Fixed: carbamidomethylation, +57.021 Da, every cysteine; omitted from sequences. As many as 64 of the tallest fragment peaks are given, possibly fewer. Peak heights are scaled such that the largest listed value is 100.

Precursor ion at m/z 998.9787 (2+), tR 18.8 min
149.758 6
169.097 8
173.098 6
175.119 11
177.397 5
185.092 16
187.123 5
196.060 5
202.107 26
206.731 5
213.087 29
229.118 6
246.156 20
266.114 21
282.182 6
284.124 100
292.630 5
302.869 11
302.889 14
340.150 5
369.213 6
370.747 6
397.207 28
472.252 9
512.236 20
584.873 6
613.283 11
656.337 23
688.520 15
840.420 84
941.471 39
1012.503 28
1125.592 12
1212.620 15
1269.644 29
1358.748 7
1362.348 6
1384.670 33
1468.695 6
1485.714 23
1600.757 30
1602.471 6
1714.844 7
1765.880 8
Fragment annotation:
- 175.12: y1
- 246.16: y2
- 472.25: y4
- 656.34: y6
- 840.42: y8
- 941.47: y9
- 1012.50: y10
- 1125.59: y11
- 1212.62: y12
- 1269.64: y13
- 1384.67: y14
- 1485.71: y15
- 1600.76: y16
- 213.09: b2
- 284.12: b3
- 397.21: b4
- 512.24: b5
- 613.28: b6
- 1468.70: y15-17
- 266.11: b3-18
- 185.09: a2
- 369.21: a4
- 169.10: internal-PA
- 229.12: internal-LD
- 282.18: internal-PAL
Candidate: DPALDTN[Deamidated]GSLATPSPSPEAR
ID confidence: 99%
PTMs: deamidation on N7
Calculated mass: 1995.9385 Da
Precursor error: +2.2 ppm
Matched intensity: 80%
Bonds covered: 15 of 19
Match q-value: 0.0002
Protein's organism: Mus musculus
Measured neutral mass: 1995.943 Da
Order not shown by the fragments: D1-P2, P13-S14, P15-S16, P17-E18

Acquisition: In terms of species, the sample is from Mus musculus. The sample: genotype: wild type; treatment: IgG control pull-down. Enzymatic digestion was performed using trypsin. Acquisition details: instrument Q Exactive, fragmentation HCD.